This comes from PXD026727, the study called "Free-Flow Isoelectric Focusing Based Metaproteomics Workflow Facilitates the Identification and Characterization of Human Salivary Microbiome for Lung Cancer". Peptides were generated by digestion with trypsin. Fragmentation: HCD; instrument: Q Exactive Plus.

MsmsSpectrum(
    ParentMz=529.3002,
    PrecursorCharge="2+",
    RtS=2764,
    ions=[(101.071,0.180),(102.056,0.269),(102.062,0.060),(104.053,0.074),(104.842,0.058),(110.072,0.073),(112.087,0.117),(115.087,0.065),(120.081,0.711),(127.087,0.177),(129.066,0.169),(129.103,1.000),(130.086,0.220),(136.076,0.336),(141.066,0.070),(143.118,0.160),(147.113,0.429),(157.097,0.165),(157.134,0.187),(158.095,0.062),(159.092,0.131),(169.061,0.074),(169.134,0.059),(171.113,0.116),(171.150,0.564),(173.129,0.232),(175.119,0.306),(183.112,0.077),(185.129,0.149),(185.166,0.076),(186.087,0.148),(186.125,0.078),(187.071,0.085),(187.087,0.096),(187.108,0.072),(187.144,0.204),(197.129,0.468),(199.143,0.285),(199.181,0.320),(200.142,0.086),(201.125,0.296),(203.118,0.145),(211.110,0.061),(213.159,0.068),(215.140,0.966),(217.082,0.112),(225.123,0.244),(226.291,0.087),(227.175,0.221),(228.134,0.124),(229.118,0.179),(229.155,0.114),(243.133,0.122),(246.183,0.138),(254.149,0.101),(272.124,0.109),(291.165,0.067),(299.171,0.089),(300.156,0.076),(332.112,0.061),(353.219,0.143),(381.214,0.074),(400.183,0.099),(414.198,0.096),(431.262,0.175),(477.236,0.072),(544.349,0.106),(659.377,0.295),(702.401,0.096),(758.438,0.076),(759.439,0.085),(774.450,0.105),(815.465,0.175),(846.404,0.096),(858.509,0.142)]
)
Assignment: ELGVDLGQVK
Match probability: 99%
PTMs: none
Elemental formula: C46H80N12O16
Precursor error: +4.1 ppm
Share of listed intensity explained: 37%
Backbone bonds with an ion: 7 of 9
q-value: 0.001
Measured neutral mass: 1056.586 Da
Order not shown by the fragments: E1-L2, G7-Q8
Explained peaks:
147.113,y1
246.183,y2
431.262,y4
544.349,y5
659.377,y6
758.438,y7
815.465,y8
243.133,b2
300.156,b3
129.103,y1-H2O
130.086,y1-NH3
229.155,y2-NH3
225.123,b2-H2O
381.214,b4-H2O
102.056,a1
215.140,a2
272.124,GVD internal
299.171,LGQ internal
414.198,DLGQ internal
101.071,imm(Q)